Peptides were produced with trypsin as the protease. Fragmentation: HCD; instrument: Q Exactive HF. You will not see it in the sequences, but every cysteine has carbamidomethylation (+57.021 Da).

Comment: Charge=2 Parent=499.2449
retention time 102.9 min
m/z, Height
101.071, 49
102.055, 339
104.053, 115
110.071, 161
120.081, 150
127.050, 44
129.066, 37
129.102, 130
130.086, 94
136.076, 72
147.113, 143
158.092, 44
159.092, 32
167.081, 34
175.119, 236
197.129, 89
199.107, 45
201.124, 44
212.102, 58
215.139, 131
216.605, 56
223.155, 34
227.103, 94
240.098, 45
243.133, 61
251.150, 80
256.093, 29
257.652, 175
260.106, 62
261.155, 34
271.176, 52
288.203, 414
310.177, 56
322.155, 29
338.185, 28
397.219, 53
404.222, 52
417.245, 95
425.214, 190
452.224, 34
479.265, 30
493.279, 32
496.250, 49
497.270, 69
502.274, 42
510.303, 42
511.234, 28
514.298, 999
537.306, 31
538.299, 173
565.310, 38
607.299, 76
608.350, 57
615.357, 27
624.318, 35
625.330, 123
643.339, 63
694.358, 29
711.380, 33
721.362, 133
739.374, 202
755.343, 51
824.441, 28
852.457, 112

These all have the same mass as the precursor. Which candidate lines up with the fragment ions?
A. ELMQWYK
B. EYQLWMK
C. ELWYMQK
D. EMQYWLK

Which one? A, ELMQWYK.

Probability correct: 0.98
Peak labels: {"147.11": "y1", "310.18": "y2", "496.25": "y3", "624.32": "y4", "755.34": "y5", "243.13": "b2", "129.10": "y1-H2O", "130.09": "y1-NH3", "607.30": "y4-NH3", "102.06": "a1", "215.14": "a2", "101.07": "immonium Q", "104.05": "immonium M", "136.08": "immonium Y", "159.09": "immonium W"}
Looks chimeric with: SSIHISNLEPELR/3 at m/z 498.94, with y1 175.12, y2 288.20, y3 417.25, b4 425.21, y4 514.30, b5 538.30, b6 625.33, y5 643.34, b7 739.37, b8 852.46